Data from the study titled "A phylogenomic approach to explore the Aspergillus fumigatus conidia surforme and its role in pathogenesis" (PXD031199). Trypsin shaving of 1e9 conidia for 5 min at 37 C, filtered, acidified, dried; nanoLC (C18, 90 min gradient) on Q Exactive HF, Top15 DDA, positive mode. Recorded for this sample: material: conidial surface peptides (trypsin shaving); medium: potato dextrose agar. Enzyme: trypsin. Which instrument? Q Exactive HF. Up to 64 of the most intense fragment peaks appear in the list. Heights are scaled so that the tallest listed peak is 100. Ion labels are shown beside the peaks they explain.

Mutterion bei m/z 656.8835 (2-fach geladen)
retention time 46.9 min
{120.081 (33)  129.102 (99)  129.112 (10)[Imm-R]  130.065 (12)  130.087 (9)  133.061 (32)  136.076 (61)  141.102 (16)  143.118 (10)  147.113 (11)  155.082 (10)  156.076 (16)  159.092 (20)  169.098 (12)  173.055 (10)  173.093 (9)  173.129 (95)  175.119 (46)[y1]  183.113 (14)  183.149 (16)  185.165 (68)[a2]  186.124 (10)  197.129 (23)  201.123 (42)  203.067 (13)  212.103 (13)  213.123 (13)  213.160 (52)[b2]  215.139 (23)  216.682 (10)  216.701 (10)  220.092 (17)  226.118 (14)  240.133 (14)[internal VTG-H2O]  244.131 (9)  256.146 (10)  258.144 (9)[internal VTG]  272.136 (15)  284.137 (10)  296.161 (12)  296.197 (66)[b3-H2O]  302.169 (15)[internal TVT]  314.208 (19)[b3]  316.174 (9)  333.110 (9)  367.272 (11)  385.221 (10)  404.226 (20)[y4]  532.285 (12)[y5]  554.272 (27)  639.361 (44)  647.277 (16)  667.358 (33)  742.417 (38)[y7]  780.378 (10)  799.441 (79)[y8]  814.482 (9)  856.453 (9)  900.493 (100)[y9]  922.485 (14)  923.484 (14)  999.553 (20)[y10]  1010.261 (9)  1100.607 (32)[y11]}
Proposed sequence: VLTVTGPLQGTAR (prob. 99%)
Elemental formula: C57H101N17O18; Theoretical neutral mass: 1311.7510 Da; Precursor error: +1.1 ppm; Matched intensity: 39%; Backbone bonds with an ion: 8 of 12; Precursor neutral mass: 1311.752 Da